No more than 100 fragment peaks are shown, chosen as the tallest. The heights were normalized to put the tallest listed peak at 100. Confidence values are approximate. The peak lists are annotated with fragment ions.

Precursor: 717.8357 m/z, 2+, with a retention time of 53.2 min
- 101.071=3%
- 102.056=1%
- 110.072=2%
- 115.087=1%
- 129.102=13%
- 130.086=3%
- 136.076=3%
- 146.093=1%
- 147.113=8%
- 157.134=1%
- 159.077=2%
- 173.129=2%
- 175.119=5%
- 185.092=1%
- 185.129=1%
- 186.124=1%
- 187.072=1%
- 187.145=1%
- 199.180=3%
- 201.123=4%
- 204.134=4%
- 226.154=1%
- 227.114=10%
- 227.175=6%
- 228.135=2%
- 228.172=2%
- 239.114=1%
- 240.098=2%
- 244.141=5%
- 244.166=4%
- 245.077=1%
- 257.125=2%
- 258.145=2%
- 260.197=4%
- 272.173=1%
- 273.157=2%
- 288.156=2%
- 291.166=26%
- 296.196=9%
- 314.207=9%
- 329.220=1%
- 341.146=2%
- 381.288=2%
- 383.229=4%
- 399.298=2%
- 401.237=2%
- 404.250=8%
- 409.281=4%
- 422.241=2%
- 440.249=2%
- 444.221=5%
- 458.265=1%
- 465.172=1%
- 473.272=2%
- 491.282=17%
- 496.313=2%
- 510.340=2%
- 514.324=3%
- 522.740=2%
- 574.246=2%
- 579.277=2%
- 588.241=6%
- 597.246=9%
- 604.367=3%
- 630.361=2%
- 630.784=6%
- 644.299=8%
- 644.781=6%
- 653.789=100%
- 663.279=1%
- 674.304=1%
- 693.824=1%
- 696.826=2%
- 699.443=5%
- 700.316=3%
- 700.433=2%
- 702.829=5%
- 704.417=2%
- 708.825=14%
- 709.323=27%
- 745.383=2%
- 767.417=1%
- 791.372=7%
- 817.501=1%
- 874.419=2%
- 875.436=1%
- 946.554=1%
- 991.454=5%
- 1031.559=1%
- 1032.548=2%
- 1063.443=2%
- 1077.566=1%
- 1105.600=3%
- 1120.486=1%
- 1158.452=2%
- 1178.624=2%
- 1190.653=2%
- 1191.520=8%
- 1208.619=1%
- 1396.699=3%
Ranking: unknown

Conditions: Species in the dataset: Homo sapiens and Mus musculus. The digestion used trypsin. Spectrometer: Q Exactive.